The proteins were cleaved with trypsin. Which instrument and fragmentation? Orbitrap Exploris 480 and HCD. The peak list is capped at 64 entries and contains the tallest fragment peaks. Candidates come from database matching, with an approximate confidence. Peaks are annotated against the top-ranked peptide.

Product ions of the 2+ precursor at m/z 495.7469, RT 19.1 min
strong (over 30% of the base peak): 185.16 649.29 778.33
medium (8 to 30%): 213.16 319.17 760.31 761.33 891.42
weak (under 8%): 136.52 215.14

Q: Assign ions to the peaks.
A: y3 319.17, y6 649.29, y7 778.33, y8 891.42, b2 213.16, a2 185.16

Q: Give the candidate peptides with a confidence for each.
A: VLENSEGSR 99%

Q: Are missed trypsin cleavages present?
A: None.

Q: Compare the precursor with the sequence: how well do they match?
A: The mass error is +1.5 ppm, as the calculated m/z is 495.7462.